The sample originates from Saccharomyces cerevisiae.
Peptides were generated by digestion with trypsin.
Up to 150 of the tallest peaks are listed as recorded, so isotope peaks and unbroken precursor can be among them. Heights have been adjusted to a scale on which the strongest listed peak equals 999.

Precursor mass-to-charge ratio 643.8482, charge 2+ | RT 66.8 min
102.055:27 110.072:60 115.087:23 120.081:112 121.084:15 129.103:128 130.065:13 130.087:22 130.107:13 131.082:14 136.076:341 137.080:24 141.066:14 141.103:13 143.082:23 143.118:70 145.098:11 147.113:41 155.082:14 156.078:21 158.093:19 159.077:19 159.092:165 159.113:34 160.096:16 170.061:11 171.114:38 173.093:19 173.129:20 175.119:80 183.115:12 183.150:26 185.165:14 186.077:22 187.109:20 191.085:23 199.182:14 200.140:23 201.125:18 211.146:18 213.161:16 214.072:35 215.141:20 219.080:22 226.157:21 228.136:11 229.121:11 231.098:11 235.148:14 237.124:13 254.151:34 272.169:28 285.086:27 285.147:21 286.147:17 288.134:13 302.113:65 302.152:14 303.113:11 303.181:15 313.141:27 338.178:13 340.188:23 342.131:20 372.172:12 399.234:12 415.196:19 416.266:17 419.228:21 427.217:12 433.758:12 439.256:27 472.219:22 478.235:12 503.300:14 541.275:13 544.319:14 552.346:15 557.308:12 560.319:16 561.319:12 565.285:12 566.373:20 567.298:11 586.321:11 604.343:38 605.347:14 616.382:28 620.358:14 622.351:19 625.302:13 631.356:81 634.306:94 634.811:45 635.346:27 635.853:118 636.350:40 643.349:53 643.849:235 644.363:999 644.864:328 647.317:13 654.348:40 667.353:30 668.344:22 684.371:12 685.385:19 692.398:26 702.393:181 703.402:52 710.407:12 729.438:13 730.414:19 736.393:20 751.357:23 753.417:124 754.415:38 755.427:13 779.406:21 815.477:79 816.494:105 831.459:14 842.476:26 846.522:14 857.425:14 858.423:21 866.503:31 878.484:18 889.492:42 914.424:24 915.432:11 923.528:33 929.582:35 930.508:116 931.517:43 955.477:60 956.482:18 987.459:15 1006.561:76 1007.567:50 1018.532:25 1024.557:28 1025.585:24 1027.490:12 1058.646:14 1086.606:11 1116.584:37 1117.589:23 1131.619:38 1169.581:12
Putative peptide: GIWDIASQIQR
Probability: 0.99
Mods: none | Formula: C57H91N17O17 | Matched intensity: 22% | Protein match: N-acetyltransferase SLI1 (SLI1, P53304) | Protein positions: 338-348 | Protein's organism: Saccharomyces cerevisiae | Residues the ladder does not order: G1-I2
Fragment matches: 143.118 -> a2, 158.093 -> y1-NH3, 159.092 -> imm. W, 160.096 -> imm. W 13C, 171.114 -> b2, 175.119 -> y1, 286.147 -> y2-NH3, 303.181 -> y2, 399.234 -> y3-NH3, 415.196 -> int IWD, 416.266 -> y3, 472.219 -> b4, 544.319 -> y4, 567.298 -> b5-H2O, 631.356 -> y5, 635.346 -> precursor-NH3²⁺, 643.849 -> precursor²⁺, 684.371 -> y6-H2O, 702.393 -> y6, 703.402 -> y6 13C, 815.477 -> y7, 930.508 -> y8, 931.517 -> y8 13C, 1116.584 -> y9, 1117.589 -> y9 13C